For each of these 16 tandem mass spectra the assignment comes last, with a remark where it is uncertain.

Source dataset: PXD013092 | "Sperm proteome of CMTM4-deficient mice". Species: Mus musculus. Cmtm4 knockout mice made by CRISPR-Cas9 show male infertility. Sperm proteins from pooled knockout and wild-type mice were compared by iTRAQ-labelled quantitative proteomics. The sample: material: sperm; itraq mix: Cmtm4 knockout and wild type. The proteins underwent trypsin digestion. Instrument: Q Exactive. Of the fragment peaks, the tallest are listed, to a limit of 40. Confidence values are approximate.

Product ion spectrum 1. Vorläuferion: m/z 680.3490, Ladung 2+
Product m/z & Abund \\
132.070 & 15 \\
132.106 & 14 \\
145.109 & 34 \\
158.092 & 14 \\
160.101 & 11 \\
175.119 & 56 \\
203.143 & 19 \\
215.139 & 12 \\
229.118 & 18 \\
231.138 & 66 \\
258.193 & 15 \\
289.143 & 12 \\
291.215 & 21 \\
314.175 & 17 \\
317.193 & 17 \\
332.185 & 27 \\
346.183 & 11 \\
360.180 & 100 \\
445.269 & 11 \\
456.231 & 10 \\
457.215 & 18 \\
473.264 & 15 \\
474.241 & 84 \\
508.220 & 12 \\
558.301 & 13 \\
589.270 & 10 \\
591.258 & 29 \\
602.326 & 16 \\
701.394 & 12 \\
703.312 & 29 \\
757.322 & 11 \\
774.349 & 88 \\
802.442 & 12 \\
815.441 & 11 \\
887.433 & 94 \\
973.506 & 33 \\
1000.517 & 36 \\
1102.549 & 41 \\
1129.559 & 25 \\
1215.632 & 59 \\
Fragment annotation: no assignments
Proposed peptides: unidentified

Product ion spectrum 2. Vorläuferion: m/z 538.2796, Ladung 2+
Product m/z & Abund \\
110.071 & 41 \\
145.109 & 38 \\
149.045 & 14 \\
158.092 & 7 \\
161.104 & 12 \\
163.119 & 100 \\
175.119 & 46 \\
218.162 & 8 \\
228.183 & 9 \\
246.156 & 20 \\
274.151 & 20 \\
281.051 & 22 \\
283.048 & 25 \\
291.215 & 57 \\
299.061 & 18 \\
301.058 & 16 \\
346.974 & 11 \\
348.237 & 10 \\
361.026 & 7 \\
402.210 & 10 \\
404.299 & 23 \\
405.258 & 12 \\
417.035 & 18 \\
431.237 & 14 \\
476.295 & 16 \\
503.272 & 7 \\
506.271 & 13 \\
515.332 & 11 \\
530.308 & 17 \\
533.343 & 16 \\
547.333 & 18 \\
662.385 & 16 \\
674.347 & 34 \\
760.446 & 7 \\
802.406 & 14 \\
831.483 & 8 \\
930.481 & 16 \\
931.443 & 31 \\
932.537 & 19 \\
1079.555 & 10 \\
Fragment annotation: y1 175.119, y6 674.347, y7 802.406, b1 274.151, b2 402.210, y1-NH3 158.092, a1 246.156, cleaved tag 145.109
Proposed peptides:
1. [+144.1021]-EQPTVSDR | 55%

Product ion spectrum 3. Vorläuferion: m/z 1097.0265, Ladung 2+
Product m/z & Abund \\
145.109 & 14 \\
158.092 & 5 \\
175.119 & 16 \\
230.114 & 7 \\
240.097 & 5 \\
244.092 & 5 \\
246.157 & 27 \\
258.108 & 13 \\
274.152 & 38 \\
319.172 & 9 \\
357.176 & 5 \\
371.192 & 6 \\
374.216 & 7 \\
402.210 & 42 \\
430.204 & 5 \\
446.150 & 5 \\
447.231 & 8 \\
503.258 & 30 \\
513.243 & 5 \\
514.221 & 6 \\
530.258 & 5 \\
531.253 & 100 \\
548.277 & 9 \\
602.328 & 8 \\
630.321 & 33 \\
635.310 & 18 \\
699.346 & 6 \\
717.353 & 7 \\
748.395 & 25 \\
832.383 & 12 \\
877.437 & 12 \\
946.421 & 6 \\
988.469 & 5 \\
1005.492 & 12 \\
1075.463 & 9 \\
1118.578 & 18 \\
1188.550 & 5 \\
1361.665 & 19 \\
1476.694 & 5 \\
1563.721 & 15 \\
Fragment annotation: no assignments
Proposed peptides: unassigned

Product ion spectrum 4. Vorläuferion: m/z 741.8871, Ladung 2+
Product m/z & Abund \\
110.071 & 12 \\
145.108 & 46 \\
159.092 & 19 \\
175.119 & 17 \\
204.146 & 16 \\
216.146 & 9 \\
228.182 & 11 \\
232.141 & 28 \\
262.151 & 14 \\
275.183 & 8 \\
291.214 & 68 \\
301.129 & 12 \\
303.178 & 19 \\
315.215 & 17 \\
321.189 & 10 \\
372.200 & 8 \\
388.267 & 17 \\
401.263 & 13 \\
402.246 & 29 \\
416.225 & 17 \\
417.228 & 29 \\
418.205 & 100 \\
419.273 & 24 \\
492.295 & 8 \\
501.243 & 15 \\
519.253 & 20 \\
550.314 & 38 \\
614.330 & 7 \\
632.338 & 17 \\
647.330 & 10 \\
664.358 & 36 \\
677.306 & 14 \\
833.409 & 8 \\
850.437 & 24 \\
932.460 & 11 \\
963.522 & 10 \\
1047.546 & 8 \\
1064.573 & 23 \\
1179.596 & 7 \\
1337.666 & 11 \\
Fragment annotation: no assignments
Proposed peptides: unidentified

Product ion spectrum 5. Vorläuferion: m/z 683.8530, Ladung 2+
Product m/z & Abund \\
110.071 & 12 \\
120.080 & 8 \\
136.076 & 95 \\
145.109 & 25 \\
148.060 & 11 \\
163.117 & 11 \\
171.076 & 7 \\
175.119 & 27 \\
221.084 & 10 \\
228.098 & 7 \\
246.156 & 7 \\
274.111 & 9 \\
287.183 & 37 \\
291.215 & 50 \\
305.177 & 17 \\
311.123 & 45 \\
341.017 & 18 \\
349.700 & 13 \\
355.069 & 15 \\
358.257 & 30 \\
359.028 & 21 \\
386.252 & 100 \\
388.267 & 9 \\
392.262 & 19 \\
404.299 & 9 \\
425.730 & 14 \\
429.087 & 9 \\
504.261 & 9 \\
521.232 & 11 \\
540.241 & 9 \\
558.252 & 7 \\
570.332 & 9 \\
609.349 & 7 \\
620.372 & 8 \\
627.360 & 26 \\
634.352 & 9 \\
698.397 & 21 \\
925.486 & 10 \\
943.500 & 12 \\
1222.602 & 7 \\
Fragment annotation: no assignments
Proposed peptides: unassigned

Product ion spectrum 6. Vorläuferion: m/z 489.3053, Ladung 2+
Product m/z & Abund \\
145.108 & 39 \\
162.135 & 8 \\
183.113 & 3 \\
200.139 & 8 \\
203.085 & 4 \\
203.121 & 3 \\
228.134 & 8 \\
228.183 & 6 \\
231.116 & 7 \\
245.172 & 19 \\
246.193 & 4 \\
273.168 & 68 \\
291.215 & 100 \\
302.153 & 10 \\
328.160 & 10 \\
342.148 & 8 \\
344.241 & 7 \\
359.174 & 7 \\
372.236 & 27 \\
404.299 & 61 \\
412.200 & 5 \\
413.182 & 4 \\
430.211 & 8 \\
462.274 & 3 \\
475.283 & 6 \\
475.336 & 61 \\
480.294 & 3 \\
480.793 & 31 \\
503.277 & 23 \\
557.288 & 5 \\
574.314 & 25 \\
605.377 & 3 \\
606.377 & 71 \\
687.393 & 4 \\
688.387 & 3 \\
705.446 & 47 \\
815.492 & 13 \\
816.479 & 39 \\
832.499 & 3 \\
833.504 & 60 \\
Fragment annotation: no assignments
Proposed peptides: no confident match

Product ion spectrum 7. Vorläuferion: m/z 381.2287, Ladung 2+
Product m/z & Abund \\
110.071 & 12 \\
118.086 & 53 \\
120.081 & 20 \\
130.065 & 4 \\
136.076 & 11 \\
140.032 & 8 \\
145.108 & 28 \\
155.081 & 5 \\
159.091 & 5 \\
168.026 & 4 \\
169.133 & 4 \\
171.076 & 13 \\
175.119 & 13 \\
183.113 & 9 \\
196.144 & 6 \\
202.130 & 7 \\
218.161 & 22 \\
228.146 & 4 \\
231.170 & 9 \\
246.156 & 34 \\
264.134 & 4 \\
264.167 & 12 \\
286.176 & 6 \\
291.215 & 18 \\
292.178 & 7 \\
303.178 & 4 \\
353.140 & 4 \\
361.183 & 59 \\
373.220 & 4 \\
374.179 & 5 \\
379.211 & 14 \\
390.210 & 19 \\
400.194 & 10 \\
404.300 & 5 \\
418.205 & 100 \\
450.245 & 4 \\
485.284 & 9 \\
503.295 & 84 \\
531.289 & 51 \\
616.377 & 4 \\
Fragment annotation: no assignments
Proposed peptides: unidentified

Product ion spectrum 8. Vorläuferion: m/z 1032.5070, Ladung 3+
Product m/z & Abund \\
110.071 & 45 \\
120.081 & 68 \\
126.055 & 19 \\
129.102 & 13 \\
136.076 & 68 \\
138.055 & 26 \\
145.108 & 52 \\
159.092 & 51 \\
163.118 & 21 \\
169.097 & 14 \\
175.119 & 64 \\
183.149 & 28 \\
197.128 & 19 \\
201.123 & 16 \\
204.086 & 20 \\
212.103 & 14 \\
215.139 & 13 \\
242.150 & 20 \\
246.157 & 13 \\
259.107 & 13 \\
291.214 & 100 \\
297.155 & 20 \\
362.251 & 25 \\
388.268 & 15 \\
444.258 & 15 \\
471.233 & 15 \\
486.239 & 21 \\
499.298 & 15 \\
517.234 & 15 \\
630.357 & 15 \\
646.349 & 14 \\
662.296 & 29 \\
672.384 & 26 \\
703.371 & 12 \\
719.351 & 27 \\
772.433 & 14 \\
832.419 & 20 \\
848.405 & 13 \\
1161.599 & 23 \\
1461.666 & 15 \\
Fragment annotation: no assignments
Proposed peptides: no reliable match

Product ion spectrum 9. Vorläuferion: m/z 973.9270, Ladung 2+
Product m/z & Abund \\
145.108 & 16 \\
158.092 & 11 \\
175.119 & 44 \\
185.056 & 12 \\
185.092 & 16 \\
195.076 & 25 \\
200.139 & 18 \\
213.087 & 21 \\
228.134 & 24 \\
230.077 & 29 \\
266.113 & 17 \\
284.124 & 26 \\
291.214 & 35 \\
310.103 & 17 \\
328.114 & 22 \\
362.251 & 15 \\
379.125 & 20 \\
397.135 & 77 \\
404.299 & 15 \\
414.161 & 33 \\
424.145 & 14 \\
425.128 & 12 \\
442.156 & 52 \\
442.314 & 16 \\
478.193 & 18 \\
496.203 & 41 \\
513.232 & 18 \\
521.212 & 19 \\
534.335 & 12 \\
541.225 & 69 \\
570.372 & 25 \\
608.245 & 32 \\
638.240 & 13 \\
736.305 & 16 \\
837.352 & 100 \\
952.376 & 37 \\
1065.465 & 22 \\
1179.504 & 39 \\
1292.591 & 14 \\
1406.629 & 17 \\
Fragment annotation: no assignments
Proposed peptides: not identified

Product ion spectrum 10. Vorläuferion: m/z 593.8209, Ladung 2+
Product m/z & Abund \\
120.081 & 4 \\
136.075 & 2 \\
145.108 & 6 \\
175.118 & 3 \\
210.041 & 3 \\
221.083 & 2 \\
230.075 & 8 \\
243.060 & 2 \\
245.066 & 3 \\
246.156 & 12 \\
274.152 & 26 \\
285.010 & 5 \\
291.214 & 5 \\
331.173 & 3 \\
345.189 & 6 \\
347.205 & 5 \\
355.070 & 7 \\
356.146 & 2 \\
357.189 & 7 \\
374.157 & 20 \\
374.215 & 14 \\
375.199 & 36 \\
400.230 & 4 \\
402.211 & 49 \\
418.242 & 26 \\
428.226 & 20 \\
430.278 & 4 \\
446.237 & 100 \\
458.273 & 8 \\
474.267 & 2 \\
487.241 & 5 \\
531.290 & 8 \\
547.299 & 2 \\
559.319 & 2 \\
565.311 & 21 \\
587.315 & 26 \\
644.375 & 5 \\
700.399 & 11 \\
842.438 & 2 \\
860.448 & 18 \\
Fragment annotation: no assignments
Proposed peptides: none found

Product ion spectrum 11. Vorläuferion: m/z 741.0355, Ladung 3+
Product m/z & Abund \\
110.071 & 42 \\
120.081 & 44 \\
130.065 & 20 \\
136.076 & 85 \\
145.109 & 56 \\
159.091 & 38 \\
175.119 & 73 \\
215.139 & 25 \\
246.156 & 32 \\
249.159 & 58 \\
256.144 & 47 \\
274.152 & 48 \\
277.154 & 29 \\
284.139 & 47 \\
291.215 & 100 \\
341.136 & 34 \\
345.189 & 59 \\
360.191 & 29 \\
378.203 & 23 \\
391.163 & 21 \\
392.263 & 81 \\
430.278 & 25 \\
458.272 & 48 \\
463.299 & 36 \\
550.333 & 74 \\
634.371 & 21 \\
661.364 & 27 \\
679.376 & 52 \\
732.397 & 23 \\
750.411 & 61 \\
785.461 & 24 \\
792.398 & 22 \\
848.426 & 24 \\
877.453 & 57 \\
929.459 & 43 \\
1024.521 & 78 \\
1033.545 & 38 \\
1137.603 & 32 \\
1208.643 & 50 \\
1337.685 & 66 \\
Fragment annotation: no assignments
Proposed peptides: not identified

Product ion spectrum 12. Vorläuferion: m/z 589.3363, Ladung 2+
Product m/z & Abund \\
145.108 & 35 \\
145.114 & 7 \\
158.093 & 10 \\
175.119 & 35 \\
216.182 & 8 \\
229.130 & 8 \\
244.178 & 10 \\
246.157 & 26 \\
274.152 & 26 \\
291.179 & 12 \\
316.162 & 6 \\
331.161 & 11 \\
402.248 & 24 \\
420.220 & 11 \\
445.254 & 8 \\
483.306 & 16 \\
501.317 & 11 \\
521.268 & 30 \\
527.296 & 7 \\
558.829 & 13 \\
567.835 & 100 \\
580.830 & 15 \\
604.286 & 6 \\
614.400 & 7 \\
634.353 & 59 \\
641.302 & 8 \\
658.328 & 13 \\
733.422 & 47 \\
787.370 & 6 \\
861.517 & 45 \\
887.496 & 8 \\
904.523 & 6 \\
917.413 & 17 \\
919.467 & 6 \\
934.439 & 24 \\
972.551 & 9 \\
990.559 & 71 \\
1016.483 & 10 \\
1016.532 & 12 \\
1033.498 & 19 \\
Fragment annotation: y1 175.119, y4 445.254, b1 246.157, b3 420.220, b6 733.422, y1-NH3 158.093, cleaved tag 145.108
Proposed peptides:
1. [+144.1021]-TSSVLTVNGR | 50%

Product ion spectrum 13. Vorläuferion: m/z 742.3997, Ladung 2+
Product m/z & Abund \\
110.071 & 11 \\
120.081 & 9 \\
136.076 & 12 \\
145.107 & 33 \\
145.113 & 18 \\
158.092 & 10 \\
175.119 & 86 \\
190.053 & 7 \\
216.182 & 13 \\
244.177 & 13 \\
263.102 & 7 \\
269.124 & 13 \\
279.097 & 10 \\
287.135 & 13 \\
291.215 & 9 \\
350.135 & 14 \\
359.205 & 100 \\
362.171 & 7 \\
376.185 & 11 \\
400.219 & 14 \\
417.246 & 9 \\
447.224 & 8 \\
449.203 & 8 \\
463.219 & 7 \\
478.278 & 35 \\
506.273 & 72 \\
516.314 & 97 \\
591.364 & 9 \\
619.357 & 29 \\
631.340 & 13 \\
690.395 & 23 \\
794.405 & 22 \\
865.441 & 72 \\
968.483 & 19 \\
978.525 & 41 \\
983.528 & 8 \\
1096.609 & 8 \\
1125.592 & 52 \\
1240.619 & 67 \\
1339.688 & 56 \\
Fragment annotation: no assignments
Proposed peptides: no peptide assigned

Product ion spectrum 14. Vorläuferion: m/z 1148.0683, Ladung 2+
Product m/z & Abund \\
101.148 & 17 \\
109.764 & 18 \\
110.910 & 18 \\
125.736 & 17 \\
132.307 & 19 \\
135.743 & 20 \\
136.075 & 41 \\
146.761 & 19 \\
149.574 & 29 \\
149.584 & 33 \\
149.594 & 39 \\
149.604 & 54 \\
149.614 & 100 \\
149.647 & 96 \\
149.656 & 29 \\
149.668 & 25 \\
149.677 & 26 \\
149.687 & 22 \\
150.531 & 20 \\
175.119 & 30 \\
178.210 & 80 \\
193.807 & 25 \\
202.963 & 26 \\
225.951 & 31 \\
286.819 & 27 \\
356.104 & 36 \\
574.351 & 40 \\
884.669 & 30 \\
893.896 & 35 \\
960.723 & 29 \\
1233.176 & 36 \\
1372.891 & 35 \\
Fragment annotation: no assignments
Proposed peptides: unassigned

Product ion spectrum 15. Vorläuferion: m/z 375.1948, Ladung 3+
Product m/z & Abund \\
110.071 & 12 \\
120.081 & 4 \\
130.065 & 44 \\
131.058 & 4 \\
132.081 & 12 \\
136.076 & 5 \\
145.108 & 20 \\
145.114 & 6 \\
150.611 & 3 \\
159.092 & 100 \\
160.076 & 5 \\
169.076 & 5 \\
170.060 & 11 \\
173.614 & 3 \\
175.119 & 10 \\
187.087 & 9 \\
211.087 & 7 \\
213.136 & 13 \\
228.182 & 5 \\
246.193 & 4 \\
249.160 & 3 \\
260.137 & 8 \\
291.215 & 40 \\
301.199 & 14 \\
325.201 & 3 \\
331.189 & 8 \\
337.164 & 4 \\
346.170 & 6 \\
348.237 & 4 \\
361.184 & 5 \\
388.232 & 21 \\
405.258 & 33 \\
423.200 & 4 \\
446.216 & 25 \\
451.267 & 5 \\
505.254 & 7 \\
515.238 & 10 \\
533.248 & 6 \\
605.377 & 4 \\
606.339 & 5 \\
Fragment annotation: no assignments
Proposed peptides: unknown

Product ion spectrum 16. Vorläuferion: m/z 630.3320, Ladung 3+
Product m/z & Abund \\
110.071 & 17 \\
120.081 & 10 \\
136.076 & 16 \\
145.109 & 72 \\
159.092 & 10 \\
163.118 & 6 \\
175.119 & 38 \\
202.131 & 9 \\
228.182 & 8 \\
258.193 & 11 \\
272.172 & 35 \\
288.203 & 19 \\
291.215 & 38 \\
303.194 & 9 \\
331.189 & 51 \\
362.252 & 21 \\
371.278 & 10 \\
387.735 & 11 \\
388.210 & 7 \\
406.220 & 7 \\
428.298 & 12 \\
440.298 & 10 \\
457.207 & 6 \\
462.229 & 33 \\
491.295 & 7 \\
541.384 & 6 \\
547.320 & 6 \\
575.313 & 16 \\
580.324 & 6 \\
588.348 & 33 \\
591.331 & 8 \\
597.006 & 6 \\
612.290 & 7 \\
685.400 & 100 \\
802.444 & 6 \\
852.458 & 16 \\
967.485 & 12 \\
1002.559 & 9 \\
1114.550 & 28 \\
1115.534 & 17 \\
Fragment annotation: no assignments
Proposed peptides: no peptide assigned